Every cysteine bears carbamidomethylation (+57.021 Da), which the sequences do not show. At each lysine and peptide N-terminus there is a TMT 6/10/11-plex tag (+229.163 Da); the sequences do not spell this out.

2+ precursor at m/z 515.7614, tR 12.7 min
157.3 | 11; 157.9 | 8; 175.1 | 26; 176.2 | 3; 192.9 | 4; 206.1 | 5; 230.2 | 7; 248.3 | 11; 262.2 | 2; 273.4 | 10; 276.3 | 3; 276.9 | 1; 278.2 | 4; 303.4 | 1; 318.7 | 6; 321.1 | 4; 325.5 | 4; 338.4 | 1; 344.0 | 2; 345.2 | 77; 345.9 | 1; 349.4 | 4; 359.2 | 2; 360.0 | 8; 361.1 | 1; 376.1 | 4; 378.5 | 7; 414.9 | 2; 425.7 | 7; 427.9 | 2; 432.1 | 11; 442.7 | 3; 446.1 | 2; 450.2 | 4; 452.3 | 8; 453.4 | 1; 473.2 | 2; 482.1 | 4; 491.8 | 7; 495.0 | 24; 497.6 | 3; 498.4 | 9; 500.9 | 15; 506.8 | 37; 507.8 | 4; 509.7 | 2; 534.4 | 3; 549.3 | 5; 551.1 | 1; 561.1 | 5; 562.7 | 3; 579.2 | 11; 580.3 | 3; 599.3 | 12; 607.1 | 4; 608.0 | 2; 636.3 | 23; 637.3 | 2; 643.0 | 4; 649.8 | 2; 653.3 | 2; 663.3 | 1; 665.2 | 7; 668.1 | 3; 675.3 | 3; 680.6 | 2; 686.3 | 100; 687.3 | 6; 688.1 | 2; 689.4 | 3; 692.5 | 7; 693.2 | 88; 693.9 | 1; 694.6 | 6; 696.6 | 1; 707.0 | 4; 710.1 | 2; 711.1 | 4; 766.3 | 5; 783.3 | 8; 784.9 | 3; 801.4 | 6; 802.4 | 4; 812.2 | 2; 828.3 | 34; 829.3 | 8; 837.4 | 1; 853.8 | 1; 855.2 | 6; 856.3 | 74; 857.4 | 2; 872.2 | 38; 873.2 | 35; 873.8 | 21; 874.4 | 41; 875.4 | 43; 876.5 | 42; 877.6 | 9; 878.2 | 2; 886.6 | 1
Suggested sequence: DSFGGYR (secure)
Theoretical neutral mass: 1029.5082 Da
Cleavages seen: 6 of 6
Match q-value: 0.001
Order not fixed by the main ion series: none
Peak assignments: y6 = 686.3; b5 = 693.2; b1 = 345.2; b6 = 856.3; p-H2O²⁺ = 506.8; y1 = 175.1; b4 = 636.3; y5 = 599.3; b3 = 579.2; b2 = 432.1; y4 = 452.3; y6+i = 687.3; b3-H2O = 561.1; y2-NH3 = 321.1; b3+i = 580.3; b5-H2O = 675.3; b6+i = 857.4; b4+i = 637.3; y4+i = 453.4

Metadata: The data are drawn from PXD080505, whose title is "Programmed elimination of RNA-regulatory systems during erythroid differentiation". The study's record names Homo sapiens and Mus musculus. Cleavage enzyme: trypsin. The spectra were recorded with CID fragmentation. MS2 resolution: low (0.5 m/z tolerance).